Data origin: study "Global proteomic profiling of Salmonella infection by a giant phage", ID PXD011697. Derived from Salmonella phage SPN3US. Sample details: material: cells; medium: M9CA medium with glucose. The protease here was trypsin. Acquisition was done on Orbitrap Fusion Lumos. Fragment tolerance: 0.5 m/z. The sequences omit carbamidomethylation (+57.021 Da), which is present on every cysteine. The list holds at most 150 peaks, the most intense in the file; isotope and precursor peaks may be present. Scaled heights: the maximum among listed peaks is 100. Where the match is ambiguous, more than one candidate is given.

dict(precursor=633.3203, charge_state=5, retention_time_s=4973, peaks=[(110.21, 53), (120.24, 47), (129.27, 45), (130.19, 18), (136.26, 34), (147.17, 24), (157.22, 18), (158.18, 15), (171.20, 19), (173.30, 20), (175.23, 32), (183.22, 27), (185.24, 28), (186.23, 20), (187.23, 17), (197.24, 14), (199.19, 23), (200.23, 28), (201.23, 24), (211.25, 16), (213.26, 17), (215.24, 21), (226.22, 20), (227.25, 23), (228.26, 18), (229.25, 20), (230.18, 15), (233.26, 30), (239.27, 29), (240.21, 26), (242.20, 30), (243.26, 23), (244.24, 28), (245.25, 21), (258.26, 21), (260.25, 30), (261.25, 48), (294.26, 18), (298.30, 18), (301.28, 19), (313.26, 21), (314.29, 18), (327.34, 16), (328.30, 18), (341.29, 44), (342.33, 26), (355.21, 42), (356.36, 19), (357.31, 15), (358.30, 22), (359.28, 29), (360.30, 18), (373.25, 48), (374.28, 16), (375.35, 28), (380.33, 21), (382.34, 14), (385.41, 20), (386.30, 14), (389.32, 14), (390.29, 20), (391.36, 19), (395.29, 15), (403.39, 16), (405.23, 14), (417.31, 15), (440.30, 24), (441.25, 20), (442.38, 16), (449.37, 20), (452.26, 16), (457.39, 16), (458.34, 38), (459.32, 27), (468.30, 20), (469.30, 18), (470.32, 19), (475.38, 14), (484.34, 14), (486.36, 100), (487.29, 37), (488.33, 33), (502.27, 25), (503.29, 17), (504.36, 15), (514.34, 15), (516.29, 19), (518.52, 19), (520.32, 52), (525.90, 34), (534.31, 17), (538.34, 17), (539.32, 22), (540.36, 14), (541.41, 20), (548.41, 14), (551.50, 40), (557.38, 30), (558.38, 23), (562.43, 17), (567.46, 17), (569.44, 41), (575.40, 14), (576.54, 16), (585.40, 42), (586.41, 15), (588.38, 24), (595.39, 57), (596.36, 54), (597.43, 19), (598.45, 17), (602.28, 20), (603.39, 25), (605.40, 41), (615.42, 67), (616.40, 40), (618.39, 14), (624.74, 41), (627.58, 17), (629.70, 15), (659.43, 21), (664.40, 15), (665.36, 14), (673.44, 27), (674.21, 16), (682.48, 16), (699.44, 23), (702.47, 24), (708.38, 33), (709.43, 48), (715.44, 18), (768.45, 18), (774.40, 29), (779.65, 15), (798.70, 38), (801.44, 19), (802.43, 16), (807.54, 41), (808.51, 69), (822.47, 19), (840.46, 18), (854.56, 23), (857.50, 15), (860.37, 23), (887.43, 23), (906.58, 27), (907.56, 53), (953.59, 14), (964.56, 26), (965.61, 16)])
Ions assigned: 147.17 = y1 +K, 261.25 = y2 +N, 375.35 = y3 +N, 603.39 = y5 +DI, 702.47 = y6 +V, 801.44 = y7 +V, 964.56 = y8 +Y, 551.50 = y9^2 +H, 798.70 = y20^3, 258.26 = b2 +KE, 373.25 = b3 +D, 486.36 = b4 +L, 585.40 = b5 +V, 699.44 = b6 +N, 110.21 = imm(H), 120.24 = imm(F), 136.26 = imm(Y), 374.28 = b3+i, 487.29 = b4+i, 586.41 = b5+i, 965.61 = y8+i
ID: KEDLVNAGNTNHYLFTPFHYVVDINNK
Match confidence: 0.99
Molecular formula: C144H212N38O43
Calculated monoisotopic mass: 3161.5570 Da
Mass error: +2.5 ppm
Backbone bonds with an ion: 14 of 26
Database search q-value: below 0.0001
Protein's organism: Salmonella phage
Order not fixed by the main ion series: K1-E2, G8-F18, D23-I24